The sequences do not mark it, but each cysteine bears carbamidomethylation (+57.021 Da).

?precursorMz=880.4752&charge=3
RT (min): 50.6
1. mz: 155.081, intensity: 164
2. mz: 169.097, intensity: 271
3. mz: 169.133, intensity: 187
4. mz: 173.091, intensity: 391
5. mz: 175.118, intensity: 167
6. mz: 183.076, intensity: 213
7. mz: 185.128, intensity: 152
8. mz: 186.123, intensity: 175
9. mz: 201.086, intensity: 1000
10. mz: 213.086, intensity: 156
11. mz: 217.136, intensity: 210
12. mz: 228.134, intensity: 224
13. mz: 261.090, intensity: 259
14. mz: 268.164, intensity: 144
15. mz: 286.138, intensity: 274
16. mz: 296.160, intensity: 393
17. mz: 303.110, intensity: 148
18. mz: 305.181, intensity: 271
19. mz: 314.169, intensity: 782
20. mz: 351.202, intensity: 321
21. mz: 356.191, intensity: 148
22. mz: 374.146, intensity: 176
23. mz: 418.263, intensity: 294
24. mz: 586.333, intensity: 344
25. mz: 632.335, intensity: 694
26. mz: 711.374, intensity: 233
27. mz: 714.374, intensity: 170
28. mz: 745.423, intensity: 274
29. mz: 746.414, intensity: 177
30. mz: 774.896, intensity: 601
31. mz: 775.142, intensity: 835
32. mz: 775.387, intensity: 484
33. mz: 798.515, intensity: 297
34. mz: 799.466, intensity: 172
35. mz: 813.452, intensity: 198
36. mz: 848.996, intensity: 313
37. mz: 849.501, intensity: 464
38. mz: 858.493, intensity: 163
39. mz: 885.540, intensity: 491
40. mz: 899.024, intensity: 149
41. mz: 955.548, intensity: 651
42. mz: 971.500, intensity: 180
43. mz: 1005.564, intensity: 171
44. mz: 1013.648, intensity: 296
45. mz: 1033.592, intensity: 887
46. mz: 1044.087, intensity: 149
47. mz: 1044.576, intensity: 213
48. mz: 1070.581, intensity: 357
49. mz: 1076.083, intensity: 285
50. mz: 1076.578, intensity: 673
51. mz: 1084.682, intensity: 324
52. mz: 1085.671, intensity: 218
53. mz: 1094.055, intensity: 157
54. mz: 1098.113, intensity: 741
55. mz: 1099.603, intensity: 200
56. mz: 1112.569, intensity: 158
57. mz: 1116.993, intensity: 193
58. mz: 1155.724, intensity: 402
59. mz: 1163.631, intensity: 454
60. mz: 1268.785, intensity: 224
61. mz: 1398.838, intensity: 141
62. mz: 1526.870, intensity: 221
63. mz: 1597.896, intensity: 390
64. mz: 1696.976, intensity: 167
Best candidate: EALMEGVNVVAEEIAAKSPLAVIGTK 0.90
Modifications: none; Calculated mass: 2638.4252 Da; Explained intensity: 48%; Cleavages seen: 14 of 25; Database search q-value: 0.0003; Order not fixed by the main ion series: E1-A2, G6-V7, N8-V9, I14-A15, A16-K17, P19-V22, G24-K26
Assignments:
305.18: y(3)
418.26: y(4)
798.52: y(8)
885.54: y(9)
1084.68: y(11)
1268.79: y(13)
1526.87: y(15)
1597.90: y(16)
799.47: y(16)^2
1696.98: y(17)
849.00: y(17)^2
955.55: y(19)^2
1033.59: y(21)^2
1098.11: y(22)^2
1163.63: y(23)^2
201.09: b(2)
314.17: b(3)
183.08: b(2)-18
296.16: b(3)-18
173.09: a(2)
185.13: AL internal
261.09: ME internal
286.14: EGV internal
849.50: y(17)^2 iso1

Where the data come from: The sample analysed here came from Nicotiana benthamiana. Sample conditions: material: leaf; treatment: vehicle (DMSO). For digestion, trypsin was used. The fragmentation method was HCD, and the measurements were made on Q Exactive.